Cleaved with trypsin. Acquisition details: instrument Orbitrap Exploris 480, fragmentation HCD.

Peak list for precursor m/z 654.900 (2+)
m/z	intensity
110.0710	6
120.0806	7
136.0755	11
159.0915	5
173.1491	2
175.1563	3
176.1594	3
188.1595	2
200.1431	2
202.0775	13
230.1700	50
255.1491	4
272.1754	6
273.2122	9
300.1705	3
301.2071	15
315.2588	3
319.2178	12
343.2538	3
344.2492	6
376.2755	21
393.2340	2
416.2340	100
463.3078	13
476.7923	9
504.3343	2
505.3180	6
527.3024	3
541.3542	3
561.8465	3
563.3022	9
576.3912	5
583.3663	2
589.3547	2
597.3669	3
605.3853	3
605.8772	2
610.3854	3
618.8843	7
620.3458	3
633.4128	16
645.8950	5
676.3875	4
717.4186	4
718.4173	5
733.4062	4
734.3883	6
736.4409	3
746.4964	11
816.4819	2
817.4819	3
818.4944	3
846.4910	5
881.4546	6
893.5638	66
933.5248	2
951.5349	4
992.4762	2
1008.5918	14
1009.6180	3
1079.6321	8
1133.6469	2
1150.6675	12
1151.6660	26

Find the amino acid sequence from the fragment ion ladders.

Precursor m/z = 654.900, charge = 2+, neutral mass = 1307.785 Da.

y series, C-terminal end first, starting from the mass of water plus a proton (19.018):
y1 376.2755: +357.2577 = K(+229.16)
y2 463.3078: +87.0323 = S
y3 576.3912: +113.0834 = L/I
y4 633.4128: +57.0216 = G
y5 746.4964: +113.0836 = L/I
y6 893.5638: +147.0674 = F
y7 1008.5918: +115.0280 = maybe D
Last y -> MH+ (whole peptide): 300.20 = A with the terminal +229.16

b-ion ladder, read starting at the N-terminus, from a single proton (1.007):
b1 301.2071: +300.1998 = A with the terminal +229.16
b2 416.2340: +115.0269 = maybe D
b3 563.3022: +147.0682 = F
b4 676.3875: +113.0853 = L/I
b5 733.4062: +57.0187 = G
b6 846.4910: +113.0848 = L/I
b7 933.5248: +87.0338 = S
From the final b ion to the full peptide (MH+, water subtracted): 357.26 = K(+229.16)

Partial sequence: [TMT6plex]-A[gap 115.0269]FLGLSK[TMT6plex]. Each L may be isoleucine.

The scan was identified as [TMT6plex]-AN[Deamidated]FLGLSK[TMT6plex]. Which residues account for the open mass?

115.0269 = N[Deamidated] (calculated 115.027)
Total: 1307.785 Da calculated, 1307.785 Da from the precursor.

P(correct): 99%
Fragment ions:
* 120.08 = imm F
* 230.17 = intact tag
* 273.21 = a1
* 301.21 = b1
* 376.28 = y1
* 416.23 = b2
* 463.31 = y2
* 563.30 = b3
* 576.39 = y3
* 633.41 = y4
* 645.90 = parent-H2O^2
* 676.39 = b4
* 733.41 = b5
* 746.50 = y5
* 818.49 = a6
* 846.49 = b6
* 893.56 = y6
* 933.52 = b7
* 1008.59 = y7